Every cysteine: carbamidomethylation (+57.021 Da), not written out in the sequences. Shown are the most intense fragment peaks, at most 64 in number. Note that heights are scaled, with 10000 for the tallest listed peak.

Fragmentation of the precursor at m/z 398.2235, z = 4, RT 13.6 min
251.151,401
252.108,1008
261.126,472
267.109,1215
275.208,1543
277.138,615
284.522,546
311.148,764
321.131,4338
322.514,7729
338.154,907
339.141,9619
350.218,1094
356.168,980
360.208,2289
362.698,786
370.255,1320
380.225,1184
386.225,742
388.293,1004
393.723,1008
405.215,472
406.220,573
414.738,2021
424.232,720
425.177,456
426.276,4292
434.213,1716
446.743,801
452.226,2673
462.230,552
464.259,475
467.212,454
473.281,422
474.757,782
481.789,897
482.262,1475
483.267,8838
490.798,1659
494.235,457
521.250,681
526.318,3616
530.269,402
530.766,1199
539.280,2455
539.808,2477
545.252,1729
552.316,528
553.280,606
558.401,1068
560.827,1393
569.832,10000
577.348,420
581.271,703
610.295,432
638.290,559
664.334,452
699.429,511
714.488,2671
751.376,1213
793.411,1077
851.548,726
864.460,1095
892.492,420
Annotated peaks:
* 275.208 = y2
* 388.293 = y3
* 558.401 = y5
* 714.488 = y7
* 851.548 = y8
* 426.276 = y8(2+)
* 284.522 = y8(3+)
* 490.798 = y9(2+)
* 526.318 = y10(2+)
* 569.832 = y11(2+)
* 380.225 = y11(3+)
* 252.108 = b3
* 339.141 = b4
* 452.226 = b5
* 610.295 = b7
* 467.212 = b10(2+)
* 545.252 = b12(2+)
* 481.789 = y9-H2O(2+)
* 560.827 = y11-H2O(2+)
* 321.131 = b4-H2O
* 434.213 = b5-H2O
* 521.250 = b6-H2O
* 261.126 = b6-H2O(2+)
* 311.148 = a4
* 424.232 = a5
* 393.723 = precursor-H2O(4+)
* 267.109 = int(EH)
* 425.177 = int(SAEH)
Likeliest peptide: HGGSISAEHGVGLLKK
Estimated probability: 99%
Modifications: none; Precursor mass error: -2.3 ppm; Share of listed intensity explained: 55%; Protein: Oxidoreductase, FAD-binding (MXAN_6357, Q1CYP2); Location: 417-432; Precursor neutral mass: 1588.865 Da

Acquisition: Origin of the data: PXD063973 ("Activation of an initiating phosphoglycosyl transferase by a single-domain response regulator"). The sample under study is from Myxococcus xanthus DK 1622. The protease here was trypsin. Peptides were fragmented with HCD and the spectra were recorded on Orbitrap Exploris 480.